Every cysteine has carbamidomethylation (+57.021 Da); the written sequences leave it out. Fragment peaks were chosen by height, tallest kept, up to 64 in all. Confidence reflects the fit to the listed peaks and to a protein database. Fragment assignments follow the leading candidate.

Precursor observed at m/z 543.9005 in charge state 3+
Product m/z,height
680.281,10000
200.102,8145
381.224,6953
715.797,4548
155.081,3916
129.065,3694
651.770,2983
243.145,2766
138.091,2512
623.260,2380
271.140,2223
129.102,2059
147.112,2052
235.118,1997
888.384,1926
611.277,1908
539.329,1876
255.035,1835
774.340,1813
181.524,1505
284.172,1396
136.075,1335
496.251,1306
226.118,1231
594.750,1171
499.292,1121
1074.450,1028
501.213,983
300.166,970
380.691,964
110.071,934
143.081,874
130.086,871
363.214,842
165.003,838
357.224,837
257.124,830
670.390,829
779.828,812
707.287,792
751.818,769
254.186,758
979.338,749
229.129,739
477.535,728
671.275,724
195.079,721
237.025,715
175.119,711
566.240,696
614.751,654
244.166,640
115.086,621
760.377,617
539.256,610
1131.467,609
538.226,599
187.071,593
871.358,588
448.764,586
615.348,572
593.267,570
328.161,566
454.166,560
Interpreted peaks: imm(H) = 110.07, int. AA-28 = 115.09, b2 = 129.07, y1-18 = 129.10, y1-17 = 130.09, imm(Y) = 136.08, int. AA = 143.08, y1 = 147.11, int. GE = 187.07, b3 = 200.10, int. PH = 235.12, a4 = 243.15, int. GAAG = 257.12, b4 = 271.14, y2 = 284.17, a5 = 300.17, b5 = 328.16, y3-18 = 363.21, y3 = 381.22, y15^3+ = 477.54, y4 = 496.25, y16^3+ = 501.21, p-17^3+ = 538.23, y10^2+ = 566.24, y5-18 = 593.27, y11^2+ = 594.75, y5 = 611.28, y12-17^2+ = 614.75, y12^2+ = 623.26, y13^2+ = 651.77, y14-18^2+ = 671.28, y14^2+ = 680.28, y15-17^2+ = 707.29, y15^2+ = 715.80, y6 = 774.34, y17^2+ = 779.83, y7-17 = 871.36, y7 = 888.38, y9 = 1074.45, y10 = 1131.47
Candidate peptides:
1. AGAAGGGGGGENYDDPHK, probability 99%
Modified residues: none | Formula: C66H96N22O27 | Theoretical neutral mass: 1628.6815 Da | Precursor mass error: -1.1 ppm | Explained intensity: 74% | Bonds covered: 16 of 17 | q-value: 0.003 | Measured neutral mass: 1628.680 Da | Cleavage: one end was not made by the enzyme

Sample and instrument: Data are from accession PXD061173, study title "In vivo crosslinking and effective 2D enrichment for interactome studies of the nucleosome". Organism(s): Homo sapiens. The sample: strain: K562; material: whole cells; treatment: in vivo crosslinking with DSBSO; dose: 2 mM DSBSO; extract: DBCO bead affinity enrichment of crosslinked peptides, size exclusion fractionation; fraction: SEC fraction 9. Protease for the digest: trypsin. Acquisition: HCD on Orbitrap Eclipse.